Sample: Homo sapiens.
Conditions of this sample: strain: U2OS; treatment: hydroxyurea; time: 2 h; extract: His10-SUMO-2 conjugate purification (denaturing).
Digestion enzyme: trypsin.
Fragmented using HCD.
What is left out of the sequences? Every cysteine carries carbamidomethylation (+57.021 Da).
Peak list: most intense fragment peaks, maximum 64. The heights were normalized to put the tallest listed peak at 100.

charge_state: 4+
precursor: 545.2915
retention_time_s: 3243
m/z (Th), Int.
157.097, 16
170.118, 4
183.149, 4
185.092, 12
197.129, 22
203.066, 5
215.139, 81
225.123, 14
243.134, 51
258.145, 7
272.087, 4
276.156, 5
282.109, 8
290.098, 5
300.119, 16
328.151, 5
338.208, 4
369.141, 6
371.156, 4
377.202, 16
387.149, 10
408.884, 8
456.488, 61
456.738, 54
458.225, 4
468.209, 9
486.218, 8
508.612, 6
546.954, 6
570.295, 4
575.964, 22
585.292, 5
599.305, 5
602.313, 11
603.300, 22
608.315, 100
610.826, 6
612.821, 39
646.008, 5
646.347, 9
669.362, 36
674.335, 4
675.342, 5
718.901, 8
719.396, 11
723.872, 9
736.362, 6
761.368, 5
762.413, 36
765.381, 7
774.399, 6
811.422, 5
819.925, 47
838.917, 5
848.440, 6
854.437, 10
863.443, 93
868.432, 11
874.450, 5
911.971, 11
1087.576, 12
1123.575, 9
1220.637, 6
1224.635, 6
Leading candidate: ELLPSDSVLHGRISAPETEK
Estimated confidence: 0.99
Not ruled out: n/a
Modified residues: none | Formula: C94H156N26O33 | Theoretical neutral mass: 2177.1328 Da | Share of listed intensity explained: 84% | Cleavages seen: 15 of 19 | Protein: Zinc finger protein 827 (ZNF827, Q17R98) | Taxon: Homo sapiens | Residues whose order the peaks leave open: E1-L2, G11-R12, P16-E17, E19-K20
Explained peaks: 157.097 = int(PS-CO), 185.092 = int(PS), 203.066 = int(SD), 215.139 = a2, 225.123 = b2-H2O, 243.134 = b2, 258.145 = y2-H2O, 272.087 = int(SDS-H2O), 276.156 = y2, 282.109 = int(PSD-H2O), 290.098 = int(SDS), 300.119 = int(PSD), 328.151 = int(PET), 338.208 = b3-H2O, 377.202 = y3, 387.149 = int(PSDS), 408.884 = y11(3+), 456.488 = y17(4+), 456.738 = y17(4+) 13C, 486.218 = int(PSDSV), 508.612 = y14(3+), 546.954 = y15(3+), 575.964 = y16(3+), 585.292 = y5-H2O, 599.305 = int(PSDSVL), 603.300 = y5, 608.315 = y17(3+), 612.821 = y11(2+), 646.008 = y18(3+), 646.347 = y18(3+) 13C, 669.362 = y12(2+), 674.335 = y6, 718.901 = y13(2+), 761.368 = y7, 762.413 = y14(2+), 819.925 = y15(2+), 854.437 = y16-H2O(2+), 863.443 = y16(2+), 874.450 = y8, 911.971 = y17(2+), 1087.576 = y10, 1224.635 = y11